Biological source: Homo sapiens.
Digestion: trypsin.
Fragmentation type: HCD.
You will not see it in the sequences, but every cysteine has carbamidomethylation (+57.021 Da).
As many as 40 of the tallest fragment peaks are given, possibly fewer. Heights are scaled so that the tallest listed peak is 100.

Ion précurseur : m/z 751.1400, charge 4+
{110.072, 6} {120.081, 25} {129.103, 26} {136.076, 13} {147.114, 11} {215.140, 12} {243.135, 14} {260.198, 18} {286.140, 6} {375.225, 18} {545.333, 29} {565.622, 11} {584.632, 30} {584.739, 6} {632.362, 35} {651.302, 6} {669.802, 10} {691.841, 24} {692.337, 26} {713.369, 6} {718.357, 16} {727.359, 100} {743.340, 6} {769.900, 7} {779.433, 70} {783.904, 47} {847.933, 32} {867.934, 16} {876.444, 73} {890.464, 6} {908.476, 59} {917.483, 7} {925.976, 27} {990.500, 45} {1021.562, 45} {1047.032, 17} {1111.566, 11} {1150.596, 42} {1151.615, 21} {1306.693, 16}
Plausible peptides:
#1 KSISHYHETLGEALQGVELEFSGLDIK isolated at M+1 (fairly confident)
PTMs: none; Theoretical neutral mass: 2999.5240 Da; Source protein: Transmembrane 9 superfamily member 3 (TM9SF3, Q9HD45); Protein positions: 71-97; Neutral mass: 3000.531 Da (M+1 peak)
Assigned peaks:
b13^2	727.359
b16^2	876.444
y7	779.433
y8	908.476
b14^2	783.904
y9	1021.562
b18^2	990.500
y10	1150.596
y6	632.362
b15^2	847.933
b16^3	584.632
y5	545.333
b17^2	925.976
b12^2 13C	692.337
y1-H2O	129.103
immonium F	120.081
b12^2	691.841
y2	260.198
y3	375.225
b19^2	1047.032
y12	1306.693
b16-NH3^2	867.934
b13-H2O^2	718.357
EL internal	243.135
immonium Y	136.076
TL internal	215.140
b20^2	1111.566
y1	147.114
b15^3	565.622
GVE internal	286.140
immonium H	110.072
y8-H2O	890.464